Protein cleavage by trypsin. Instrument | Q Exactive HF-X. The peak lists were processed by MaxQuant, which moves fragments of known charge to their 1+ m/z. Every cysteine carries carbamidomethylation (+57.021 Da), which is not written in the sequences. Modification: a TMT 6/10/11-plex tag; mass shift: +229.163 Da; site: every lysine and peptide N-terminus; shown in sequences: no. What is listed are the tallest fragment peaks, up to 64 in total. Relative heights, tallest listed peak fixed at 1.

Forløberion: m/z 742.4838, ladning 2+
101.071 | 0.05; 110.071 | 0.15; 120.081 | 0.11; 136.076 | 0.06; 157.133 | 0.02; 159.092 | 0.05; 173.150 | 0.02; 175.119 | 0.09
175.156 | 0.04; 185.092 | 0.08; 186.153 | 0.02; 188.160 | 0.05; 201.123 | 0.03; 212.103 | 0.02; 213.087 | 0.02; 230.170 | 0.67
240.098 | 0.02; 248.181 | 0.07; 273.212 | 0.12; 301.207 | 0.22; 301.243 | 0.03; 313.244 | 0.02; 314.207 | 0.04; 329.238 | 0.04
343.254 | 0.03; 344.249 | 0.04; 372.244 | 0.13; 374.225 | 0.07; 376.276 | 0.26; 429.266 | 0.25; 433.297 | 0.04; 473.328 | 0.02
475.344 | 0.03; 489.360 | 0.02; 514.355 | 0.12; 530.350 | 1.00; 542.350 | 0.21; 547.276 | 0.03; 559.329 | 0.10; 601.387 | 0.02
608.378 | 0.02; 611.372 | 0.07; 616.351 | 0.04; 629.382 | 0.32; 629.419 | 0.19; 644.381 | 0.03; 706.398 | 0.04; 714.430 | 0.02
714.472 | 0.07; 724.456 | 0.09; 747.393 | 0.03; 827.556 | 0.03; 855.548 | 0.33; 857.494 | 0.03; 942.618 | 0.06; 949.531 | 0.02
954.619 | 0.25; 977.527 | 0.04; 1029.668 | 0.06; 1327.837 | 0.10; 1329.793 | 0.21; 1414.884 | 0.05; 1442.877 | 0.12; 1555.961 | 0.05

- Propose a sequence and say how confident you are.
  * AAGISLIVPGK (99%)

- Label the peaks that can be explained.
  y3: 530.350
whole tag: 230.170
b7: 855.548
b5: 629.382
y1: 376.276
b8: 954.619
b3: 429.266
b1: 301.207
b4: 542.350
y4: 629.419
b2: 372.244
a4: 514.355
a1: 273.212
b6-H2O: 724.456
b5-H2O: 611.372
y7: 942.618
y2: 433.297
a2: 344.249
int(ISL): 314.207
int(IS): 201.123
a7: 827.556
a5: 601.387

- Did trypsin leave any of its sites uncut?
  It has none.